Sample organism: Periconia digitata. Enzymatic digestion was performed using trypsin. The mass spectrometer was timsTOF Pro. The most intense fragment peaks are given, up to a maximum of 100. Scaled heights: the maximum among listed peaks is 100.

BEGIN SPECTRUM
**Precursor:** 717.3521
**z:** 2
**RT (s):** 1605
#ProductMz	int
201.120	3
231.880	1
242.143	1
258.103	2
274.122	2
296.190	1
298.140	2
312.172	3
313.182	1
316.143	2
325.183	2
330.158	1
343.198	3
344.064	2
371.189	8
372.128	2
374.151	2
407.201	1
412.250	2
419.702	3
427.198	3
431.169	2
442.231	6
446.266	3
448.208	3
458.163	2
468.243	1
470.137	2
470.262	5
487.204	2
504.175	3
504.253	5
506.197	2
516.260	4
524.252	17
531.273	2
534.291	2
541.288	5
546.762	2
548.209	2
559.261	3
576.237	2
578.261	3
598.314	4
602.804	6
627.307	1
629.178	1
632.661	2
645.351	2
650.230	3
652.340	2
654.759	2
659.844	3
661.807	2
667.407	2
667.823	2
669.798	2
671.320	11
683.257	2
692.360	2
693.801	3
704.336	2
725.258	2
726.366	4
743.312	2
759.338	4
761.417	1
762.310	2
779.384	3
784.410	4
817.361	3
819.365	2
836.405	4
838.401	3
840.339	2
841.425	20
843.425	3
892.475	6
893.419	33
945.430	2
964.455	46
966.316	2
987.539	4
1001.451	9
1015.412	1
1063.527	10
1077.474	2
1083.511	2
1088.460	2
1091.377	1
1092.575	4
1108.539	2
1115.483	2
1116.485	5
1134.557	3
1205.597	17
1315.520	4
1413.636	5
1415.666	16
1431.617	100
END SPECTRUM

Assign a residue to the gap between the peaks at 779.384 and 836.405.
It works out to 57.021, which fits glycine (G) (residue mass 57.021).

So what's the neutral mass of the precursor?
Result 1432.690 Da; calc: (m/z − 1.00728) × 2.

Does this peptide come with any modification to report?
Nope.

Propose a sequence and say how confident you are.
#1 VEAAVAGGAGFGWNK (0.99)

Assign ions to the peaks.
504.253	y4
779.384	y7 +AGF
836.405	y8 +G
893.419	y9 +G
964.455	y10 +A
1063.527	y11 +V
1134.557	y12 +A
1205.597	y13 +A
667.823	y14²⁺ +E
371.189	b4
470.262	b5 +V
541.288	b6 +A
598.314	b7 +G
726.366	b9 +GA
819.365	y8-NH3
201.120	a2
313.182	AAVA internal

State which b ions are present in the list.
b4, b5, b6, b7 and b9.

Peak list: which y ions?
y4, y7, y8, y9, y10, y11, y12, y13 and y14.

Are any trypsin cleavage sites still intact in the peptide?
Missed cleavages: none.